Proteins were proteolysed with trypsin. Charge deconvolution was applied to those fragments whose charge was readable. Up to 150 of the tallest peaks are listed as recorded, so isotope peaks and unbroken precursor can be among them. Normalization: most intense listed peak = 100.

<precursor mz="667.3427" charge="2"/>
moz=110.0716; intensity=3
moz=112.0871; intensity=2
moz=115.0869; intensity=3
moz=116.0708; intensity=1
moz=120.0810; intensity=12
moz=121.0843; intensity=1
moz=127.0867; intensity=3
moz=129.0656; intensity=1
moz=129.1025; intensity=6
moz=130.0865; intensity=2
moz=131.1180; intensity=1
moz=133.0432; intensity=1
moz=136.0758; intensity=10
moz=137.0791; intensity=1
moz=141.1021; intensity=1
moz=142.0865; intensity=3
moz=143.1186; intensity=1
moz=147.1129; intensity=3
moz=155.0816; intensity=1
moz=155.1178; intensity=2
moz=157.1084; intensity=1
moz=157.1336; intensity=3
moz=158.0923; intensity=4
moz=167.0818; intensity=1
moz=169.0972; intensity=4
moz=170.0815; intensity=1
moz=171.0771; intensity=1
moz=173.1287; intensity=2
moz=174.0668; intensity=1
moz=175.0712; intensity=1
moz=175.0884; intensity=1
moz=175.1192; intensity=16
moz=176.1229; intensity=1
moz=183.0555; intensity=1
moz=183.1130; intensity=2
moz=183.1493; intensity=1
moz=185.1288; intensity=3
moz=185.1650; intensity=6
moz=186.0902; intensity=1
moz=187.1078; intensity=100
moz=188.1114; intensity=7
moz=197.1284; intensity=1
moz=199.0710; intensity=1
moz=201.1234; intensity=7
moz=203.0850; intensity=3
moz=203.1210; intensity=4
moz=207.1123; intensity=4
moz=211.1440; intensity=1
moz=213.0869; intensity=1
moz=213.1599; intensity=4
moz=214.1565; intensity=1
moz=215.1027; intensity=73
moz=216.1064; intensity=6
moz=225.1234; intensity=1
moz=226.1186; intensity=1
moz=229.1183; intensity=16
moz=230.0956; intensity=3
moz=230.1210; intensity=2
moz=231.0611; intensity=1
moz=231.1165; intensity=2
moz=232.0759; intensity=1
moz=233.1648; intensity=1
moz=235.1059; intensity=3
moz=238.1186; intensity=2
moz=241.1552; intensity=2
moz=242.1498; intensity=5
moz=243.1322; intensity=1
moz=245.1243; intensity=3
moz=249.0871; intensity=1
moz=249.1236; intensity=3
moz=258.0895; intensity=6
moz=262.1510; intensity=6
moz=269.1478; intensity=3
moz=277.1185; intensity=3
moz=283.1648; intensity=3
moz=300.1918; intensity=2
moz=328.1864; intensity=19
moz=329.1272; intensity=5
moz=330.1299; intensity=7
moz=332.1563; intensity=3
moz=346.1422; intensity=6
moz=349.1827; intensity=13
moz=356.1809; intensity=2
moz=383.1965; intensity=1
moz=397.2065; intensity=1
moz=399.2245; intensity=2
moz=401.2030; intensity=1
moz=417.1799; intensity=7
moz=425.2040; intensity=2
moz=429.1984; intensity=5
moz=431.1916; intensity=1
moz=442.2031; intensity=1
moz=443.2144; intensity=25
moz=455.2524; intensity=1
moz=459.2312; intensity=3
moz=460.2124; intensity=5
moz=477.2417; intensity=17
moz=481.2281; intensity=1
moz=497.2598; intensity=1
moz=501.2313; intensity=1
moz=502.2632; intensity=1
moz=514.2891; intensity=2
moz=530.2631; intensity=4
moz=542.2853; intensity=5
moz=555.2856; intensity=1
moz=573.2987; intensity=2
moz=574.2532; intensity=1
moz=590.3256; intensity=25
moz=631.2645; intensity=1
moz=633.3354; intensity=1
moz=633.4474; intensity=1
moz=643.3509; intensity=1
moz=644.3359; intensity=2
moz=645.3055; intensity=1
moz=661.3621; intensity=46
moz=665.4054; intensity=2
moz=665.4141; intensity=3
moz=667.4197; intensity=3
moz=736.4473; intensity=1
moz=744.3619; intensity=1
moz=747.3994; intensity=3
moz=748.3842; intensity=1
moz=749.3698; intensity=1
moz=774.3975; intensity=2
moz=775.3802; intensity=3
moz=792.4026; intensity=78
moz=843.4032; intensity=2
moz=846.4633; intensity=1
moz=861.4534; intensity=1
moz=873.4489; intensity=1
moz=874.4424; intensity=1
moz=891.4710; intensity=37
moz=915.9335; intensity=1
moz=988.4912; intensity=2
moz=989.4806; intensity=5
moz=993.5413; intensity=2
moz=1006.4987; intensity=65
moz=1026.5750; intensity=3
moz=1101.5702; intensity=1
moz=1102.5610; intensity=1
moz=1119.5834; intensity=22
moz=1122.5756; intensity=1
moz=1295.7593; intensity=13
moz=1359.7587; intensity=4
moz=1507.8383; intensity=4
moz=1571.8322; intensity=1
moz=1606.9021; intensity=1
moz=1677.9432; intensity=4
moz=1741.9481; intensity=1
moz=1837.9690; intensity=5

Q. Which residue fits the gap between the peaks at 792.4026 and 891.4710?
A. Here the gap is 99.0684, a match for valine (V) with its residue mass of 99.0684.

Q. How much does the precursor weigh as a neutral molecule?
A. Subtract 1.00728 from the m/z and multiply the result by 2: 1332.671 Da.

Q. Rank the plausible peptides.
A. DVIDVMALQSSR
Assignment confidence: very high, 99%

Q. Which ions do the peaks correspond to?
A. 112.0871 (immonium R-NH3) | 157.1084 (y(1)-H2O) | 157.1336 (int. AL-CO) | 158.0923 (y(1)-NH3) | 175.0712 (int. SS) | 175.0884 (int. MA-CO) | 175.1192 (y(1)) | 176.1229 (y(1)+i) | 185.1288 (int. AL) | 185.1650 (int. VI-CO) | 187.1078 (a(2)) | 188.1114 (a(2)+i) | 201.1234 (int. ID-CO) | 203.0850 (int. MA) | 203.1210 (int. VM-CO) | 213.1599 (int. VI) | 214.1565 (int. LQ-CO) | 215.1027 (b(2)) | 216.1064 (b(2)+i) | 229.1183 (int. ID) | 230.1210 (int. ID+i) | 231.1165 (int. VM) | 242.1498 (int. LQ) | 245.1243 (y(2)-NH3) | 262.1510 (y(2)) | 300.1918 (a(3)) | 328.1864 (b(3)) | 332.1563 (y(3)-NH3) | 346.1422 (int. DVM) | 349.1827 (y(3)) | 417.1799 (int. DVMA) | 425.2040 (b(4)-H2O) | 443.2144 (b(4)) | 459.2312 (y(4)-H2O) | 460.2124 (y(4)-NH3) | 477.2417 (y(4)) | 514.2891 (a(5)) | 542.2853 (b(5)) | 573.2987 (y(5)-NH3) | 590.3256 (y(5)) | 643.3509 (y(6)-H2O) | 644.3359 (y(6)-NH3) | 661.3621 (y(6)) | 744.3619 (b(7)) | 774.3975 (y(7)-H2O) | 775.3802 (y(7)-NH3) | 792.4026 (y(7)) | 874.4424 (y(8)-NH3) | 891.4710 (y(8)) | 988.4912 (y(9)-H2O) | 989.4806 (y(9)-NH3) | 1006.4987 (y(9)) | 1101.5702 (y(10)-H2O) | 1119.5834 (y(10))

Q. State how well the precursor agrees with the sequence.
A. The calculated value is m/z 667.3427, and the resulting error is +0.1 ppm.

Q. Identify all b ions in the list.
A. b2, b3, b4, b5 and b7.

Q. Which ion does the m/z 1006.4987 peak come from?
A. The peak at m/z 1006.4987 is assigned to y(9), which represents the last 9 residues (DVMALQSSR), charge 1+.